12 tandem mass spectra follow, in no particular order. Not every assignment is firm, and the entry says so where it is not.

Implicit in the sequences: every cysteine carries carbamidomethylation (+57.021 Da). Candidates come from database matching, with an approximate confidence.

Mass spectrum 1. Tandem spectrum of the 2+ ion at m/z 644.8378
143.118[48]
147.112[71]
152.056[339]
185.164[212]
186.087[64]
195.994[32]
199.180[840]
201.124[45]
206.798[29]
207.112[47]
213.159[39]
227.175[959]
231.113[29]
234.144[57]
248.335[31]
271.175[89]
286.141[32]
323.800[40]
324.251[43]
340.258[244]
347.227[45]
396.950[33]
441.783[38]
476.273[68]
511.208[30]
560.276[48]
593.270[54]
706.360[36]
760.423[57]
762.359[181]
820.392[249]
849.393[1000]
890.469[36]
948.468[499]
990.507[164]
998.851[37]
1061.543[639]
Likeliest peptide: AGGLGLNLTCANK (confidence 90%)
Modifications: only the fixed ones; Molecular formula: C53H93N17O18S; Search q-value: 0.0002
Explained peaks:
y7	820.39
y9	990.51
y1	147.11
b3	186.09
y5	593.27
y6	706.36

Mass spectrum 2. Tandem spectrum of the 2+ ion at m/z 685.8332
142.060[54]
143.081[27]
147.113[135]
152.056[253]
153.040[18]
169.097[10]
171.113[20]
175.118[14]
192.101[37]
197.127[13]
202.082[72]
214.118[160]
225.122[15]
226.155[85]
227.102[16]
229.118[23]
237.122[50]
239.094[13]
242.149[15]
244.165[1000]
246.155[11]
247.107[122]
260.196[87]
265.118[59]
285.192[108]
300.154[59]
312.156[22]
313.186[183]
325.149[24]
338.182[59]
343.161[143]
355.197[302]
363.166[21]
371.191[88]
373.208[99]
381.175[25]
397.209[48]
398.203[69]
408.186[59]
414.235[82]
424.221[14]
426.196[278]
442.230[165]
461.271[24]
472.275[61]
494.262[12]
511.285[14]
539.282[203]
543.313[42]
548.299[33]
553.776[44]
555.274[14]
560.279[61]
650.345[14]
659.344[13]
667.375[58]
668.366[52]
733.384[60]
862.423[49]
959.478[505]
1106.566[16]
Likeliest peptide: YTFPEGQGSASVK (confidence 99%)
Modifications: none; Molecular formula: C61H91N15O21; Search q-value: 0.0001
Explained peaks:
y10	959.48
y1	147.11
b2-H2O	247.11
y8	733.38
b2	265.12
a2	237.12
y9	862.42
y11²⁺	553.78
y6	548.30

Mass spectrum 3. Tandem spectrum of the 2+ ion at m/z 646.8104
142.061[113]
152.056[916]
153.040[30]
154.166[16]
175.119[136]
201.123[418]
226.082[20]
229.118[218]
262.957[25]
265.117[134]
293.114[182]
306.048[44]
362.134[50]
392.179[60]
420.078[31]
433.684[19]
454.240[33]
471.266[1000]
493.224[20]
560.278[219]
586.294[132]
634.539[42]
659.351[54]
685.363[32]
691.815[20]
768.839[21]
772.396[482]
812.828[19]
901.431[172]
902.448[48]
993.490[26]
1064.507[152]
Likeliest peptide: DLYESVDPQAR (confidence 99%)
Modifications: none; Molecular formula: C55H85N15O21; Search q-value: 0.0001
Explained peaks:
y4	471.27
y7	772.40
a2	201.12
b2	229.12
int(YE)	293.11
y8	901.43
y9	1064.51
y1	175.12
int(YE-CO)	265.12
y5	586.29
b3	392.18
y4-NH3	454.24
y6	685.36

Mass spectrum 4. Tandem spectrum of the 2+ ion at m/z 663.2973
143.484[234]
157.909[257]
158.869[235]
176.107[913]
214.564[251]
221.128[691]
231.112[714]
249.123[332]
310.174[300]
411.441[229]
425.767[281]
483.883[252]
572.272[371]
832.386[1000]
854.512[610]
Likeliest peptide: FTMNPYFDYK (confidence 90%)
Modifications: none; Molecular formula: C64H84N12O17S; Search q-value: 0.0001
Explained peaks:
y6	832.39
b2-H2O	231.11
a2	221.13
y4	572.27
b2	249.12
y2	310.17

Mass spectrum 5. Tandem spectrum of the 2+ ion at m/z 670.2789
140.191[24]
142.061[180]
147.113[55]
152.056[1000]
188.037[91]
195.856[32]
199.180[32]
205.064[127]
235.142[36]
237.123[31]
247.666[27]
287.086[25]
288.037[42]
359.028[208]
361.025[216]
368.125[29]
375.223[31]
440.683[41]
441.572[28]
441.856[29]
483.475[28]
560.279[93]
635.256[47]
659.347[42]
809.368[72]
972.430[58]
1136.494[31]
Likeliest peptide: GM(ox)YYGDFDVEK (confidence 90%)
Modifications: oxidation on M2; Molecular formula: C60H82N12O21S; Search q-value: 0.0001
Explained peaks:
b2	205.06
y7	809.37
y8	972.43
y1	147.11
y3	375.22
b3	368.13

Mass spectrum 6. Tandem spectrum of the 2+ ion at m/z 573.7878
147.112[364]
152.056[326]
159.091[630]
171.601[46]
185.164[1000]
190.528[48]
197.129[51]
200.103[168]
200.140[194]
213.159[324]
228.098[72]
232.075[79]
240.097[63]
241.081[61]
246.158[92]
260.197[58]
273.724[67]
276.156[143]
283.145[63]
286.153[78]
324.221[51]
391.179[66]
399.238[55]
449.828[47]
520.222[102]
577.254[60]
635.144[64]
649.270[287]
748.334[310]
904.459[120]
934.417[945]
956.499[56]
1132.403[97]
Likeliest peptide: IVWVEEDEK (confidence 99%)
Modifications: none; Molecular formula: C52H79N11O18; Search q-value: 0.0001
Explained peaks:
a2	185.16
y7	934.42
imm(W)	159.09
y1	147.11
b2	213.16
y6	748.33
y5	649.27
y2	276.16
y4	520.22
int(VW)	286.15
y3	391.18
b3	399.24

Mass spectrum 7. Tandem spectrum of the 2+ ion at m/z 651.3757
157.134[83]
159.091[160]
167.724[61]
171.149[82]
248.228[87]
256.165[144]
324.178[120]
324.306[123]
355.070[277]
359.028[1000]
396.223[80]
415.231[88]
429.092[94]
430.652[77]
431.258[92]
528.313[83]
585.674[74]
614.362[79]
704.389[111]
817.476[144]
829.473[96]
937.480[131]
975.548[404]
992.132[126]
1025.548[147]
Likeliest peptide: AALASAITLVESR (confidence 90%)
Modifications: none; Molecular formula: C56H100N16O19; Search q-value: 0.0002
Explained peaks:
y9	975.55
b3	256.17
y7	817.48
y6	704.39
b5-H2O	396.22

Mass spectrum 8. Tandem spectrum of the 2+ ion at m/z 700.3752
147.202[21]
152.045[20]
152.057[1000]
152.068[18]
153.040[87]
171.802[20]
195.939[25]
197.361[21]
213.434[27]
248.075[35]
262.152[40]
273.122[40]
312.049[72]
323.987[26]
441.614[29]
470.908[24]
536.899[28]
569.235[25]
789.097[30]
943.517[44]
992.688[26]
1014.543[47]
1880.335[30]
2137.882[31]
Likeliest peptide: SNAIAPIISAEDAK (confidence 60%); else something else (confidence 40%)
Explained peaks:
y10	1014.54
y9	943.52
b3	273.12

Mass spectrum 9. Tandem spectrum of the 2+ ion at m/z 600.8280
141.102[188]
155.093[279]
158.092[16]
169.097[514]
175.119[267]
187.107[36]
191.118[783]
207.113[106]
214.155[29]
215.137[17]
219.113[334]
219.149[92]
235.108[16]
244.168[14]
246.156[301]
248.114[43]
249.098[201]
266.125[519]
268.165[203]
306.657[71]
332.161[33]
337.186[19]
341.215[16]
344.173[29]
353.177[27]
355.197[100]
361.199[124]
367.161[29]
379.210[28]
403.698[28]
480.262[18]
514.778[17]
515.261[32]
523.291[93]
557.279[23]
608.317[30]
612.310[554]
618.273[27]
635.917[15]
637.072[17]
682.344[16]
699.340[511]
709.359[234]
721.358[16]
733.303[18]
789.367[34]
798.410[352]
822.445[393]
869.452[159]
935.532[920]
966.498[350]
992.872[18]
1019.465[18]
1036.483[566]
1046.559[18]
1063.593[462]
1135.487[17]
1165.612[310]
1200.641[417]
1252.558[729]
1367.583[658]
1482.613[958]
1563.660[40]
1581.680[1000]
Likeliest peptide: HQLLTQFSAR (confidence 99%)
Modifications: none; Molecular formula: C53H85N17O15; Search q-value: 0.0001
Explained peaks:
y8	935.53
b2	266.13
y9	1063.59
p	1200.64
y7	822.45
y2	246.16
y1	175.12
y6	709.36
b2-NH3	249.10
b6²⁺	361.20
y9-H2O²⁺	523.29
b2-H2O	248.11
y5	608.32
b3	379.21
y4	480.26
y9-NH3	1046.56
y1-NH3	158.09

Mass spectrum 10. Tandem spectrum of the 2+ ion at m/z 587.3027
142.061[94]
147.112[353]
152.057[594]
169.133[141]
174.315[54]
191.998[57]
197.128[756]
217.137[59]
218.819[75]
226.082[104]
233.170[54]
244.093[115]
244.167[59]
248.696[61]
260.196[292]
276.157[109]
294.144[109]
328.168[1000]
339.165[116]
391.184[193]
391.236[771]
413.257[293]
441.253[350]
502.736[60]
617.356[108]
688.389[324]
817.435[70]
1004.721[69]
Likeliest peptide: ENLEALIDEK (confidence 99%)
Modifications: none; Molecular formula: C50H84N12O20; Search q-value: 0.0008
Explained peaks:
y1	147.11
y6	688.39
y3	391.18
b3-H2O	339.17
b2	244.09
y2	276.16
y5	617.36
b2-H2O	226.08
y7	817.44

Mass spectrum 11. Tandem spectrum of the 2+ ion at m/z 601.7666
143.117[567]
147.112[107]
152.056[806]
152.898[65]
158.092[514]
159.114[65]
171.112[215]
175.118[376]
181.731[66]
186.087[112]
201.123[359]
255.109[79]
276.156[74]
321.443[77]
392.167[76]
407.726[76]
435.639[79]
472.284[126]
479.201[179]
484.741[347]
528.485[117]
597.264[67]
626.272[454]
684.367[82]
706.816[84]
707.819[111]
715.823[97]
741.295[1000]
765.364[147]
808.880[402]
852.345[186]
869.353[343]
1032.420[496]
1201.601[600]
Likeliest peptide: AVYQDFSGCR (confidence 99%)
Modifications: only the fixed ones; Molecular formula: C51H75N15O17S; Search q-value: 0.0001
Explained peaks:
y6	741.30
a2	143.12
y1-NH3	158.09
y8	1032.42
y5	626.27
y1	175.12
y7	869.35
b2	171.11
y4	479.20
y3	392.17

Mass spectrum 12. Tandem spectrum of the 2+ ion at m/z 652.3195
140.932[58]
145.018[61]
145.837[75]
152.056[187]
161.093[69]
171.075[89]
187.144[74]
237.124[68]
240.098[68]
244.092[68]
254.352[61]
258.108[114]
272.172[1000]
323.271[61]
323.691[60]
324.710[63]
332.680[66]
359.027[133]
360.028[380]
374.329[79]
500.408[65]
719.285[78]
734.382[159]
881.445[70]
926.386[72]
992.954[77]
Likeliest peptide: STSFFFLSDPR (confidence 90%)
Modifications: none; Molecular formula: C61H86N14O18; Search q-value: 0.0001
Explained peaks:
y2	272.17
y6	734.38
b3-H2O	258.11
b2-H2O	171.08
y7	881.45
a2	161.09

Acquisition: Material from Caenorhabditis elegans was analysed. Proteins were proteolysed with trypsin. The instrument in this experiment was Q Exactive. Where isotope peaks gave a fragment's charge, it was converted to its singly charged m/z.